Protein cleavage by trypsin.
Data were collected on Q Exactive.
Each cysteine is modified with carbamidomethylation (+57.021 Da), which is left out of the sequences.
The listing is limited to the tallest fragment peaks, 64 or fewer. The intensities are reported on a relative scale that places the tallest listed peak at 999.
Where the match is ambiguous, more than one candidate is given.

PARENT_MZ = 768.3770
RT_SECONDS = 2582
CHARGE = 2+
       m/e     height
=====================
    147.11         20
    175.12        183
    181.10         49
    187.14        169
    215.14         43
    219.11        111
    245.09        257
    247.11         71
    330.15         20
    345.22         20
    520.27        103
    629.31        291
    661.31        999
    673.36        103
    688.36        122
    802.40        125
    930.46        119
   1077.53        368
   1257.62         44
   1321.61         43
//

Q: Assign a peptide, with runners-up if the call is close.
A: TLPM[Oxidation]FQEAQEAVR
Confidence in the match: secure, 99%

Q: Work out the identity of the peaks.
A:
175.12  y1
187.14  a2
215.14  b2
245.09  int. PM[Oxidation]
345.22  y3
629.31  y11-CH4SO(2+)
661.31  y11(2+)
673.36  y6
802.40  y7
930.46  y8
1077.53  y9
1257.62  y11-CH4SO
1321.61  y11

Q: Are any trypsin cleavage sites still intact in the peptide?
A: Zero missed sites.

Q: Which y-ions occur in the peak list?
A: y1, y3, y6, y7, y8, y9 and y11.

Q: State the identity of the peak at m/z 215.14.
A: That's b2 at m/z 215.14, in other words the first 2 residues (TL), charge 1+.

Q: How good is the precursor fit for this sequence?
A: Referenced to the computed m/z of 768.3798, the error is -3.6 ppm.